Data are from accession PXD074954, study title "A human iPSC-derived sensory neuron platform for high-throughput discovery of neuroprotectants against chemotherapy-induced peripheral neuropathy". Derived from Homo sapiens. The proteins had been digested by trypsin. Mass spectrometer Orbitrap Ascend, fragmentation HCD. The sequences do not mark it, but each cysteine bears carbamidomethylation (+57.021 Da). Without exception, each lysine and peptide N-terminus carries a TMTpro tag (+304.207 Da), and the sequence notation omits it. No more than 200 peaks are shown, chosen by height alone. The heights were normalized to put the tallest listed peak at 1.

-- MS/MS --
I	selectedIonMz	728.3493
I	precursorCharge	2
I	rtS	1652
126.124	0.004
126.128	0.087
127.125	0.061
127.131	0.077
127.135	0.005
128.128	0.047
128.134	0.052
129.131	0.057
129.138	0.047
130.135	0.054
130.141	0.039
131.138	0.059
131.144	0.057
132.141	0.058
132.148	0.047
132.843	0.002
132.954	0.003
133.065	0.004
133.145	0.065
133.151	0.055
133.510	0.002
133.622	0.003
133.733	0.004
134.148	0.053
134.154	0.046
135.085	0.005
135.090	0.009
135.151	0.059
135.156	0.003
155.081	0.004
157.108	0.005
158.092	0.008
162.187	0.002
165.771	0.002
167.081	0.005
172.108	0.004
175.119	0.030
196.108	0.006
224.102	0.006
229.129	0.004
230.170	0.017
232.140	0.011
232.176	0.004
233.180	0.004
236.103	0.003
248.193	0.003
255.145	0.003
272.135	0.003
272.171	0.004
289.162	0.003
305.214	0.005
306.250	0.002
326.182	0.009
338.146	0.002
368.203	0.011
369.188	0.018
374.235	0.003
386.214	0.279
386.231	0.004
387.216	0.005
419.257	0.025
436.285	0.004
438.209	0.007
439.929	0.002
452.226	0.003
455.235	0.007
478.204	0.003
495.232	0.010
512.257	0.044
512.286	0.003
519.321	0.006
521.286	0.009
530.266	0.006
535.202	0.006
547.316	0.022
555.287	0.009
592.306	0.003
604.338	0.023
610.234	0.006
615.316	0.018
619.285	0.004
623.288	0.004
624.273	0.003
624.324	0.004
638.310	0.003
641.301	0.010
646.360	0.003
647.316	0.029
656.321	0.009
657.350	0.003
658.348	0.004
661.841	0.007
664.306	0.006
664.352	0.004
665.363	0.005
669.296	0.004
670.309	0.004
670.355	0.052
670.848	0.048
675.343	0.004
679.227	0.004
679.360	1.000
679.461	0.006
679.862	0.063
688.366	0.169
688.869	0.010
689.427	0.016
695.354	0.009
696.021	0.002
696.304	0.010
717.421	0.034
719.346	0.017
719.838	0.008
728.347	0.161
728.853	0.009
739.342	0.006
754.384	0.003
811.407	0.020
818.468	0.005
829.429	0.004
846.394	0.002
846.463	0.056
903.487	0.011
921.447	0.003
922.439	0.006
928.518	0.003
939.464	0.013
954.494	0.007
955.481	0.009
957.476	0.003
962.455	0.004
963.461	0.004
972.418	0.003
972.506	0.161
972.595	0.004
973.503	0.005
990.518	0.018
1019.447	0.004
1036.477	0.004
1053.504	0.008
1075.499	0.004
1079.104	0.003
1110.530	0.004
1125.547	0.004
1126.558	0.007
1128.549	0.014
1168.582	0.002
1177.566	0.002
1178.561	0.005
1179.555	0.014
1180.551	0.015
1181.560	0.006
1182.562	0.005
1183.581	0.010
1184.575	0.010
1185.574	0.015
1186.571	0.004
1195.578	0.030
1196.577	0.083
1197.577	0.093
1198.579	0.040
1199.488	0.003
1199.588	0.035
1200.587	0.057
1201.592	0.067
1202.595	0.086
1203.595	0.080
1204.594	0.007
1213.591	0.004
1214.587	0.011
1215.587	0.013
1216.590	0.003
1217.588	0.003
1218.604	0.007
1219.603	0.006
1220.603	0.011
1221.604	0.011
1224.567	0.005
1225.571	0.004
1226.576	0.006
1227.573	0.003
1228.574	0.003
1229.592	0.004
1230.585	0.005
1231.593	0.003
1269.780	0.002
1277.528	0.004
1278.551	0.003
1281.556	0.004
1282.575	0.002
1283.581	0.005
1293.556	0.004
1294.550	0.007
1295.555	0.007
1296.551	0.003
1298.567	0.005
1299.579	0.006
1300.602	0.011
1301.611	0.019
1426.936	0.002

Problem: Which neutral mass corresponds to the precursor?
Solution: 1454.684 Da, found by subtracting 1.00728 from the m/z and multiplying the difference by 2.

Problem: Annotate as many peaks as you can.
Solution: 175.119 [y(1)+ +R]; 232.140 [y(2)+ +G]; 289.162 [y(3)+ +G]; 386.214 [y(4)+ +P]; 610.234 [y(6)+ +GS(ph)]; 419.257 [b(1)+ +N]; 547.316 [b(2)+ +Q]; 604.338 [b(3)+ +G]; 717.421 [b(4)+ +I]; 846.463 [b(5)+ +E]; 903.487 [b(6)+ +G]; 1224.567 [b(9)+ +S(ph)PG]; 157.108 [y(1)-H2O+]; 158.092 [y(1)-NH3+]; 272.135 [y(3)-NH3+]; 368.203 [y(4)-H2O+]; 369.188 [y(4)-NH3+]; 455.235 [y(5)-H3PO4+]; 535.202 [y(5)-H2O+]; 512.257 [y(6)-H3PO4+]; 641.301 [y(7)-H3PO4+]; 754.384 [y(8)-H3PO4+]; 811.407 [y(9)-H3PO4+]; 939.464 [y(10)-H3PO4+]; 829.429 [b(5)-NH3+]; 972.506 [b(7)-H3PO4+]; 519.321 [a(2)+]; 689.427 [a(4)+]; 818.468 [a(5)+]; 679.360 [parent-H3PO4++]; 719.346 [parent-H2O++]; 719.838 [parent-NH3++]; 728.347 [parent++]; 155.081 [internal PG]; 305.214 [cleaved tag]; 126.124 [reporter ion]; 126.128 [reporter ion]; 127.125 [reporter ion]; 127.131 [reporter ion]; 127.135 [reporter ion]; 128.128 [reporter ion]; 128.134 [reporter ion]; 129.131 [reporter ion]; 129.138 [reporter ion]; 130.135 [reporter ion]; 130.141 [reporter ion]; 131.138 [reporter ion]; 131.144 [reporter ion]; 132.141 [reporter ion]; 132.148 [reporter ion]; 133.145 [reporter ion]; 133.151 [reporter ion]; 134.148 [reporter ion]; 134.154 [reporter ion]; 135.151 [reporter ion]; 135.156 [reporter ion]; 387.216 [y(4)+ M+1]; 679.862 [parent-H3PO4++ M+1]; 728.853 [parent++ M+1]; 973.503 [b(7)-H3PO4+ M+1]; 1225.571 [b(9)+ M+1]; 1226.576 [b(9)+ M+2]; 1227.573 [b(9)+ M+3]

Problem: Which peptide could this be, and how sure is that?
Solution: NQGIEGS(ph)PGGR
Certainty: very high, 99%

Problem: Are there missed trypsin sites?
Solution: The peptide contains none.

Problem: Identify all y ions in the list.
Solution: y1, y2, y3, y4 and y6.

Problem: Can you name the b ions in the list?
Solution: b1, b2, b3, b4, b5, b6 and b9.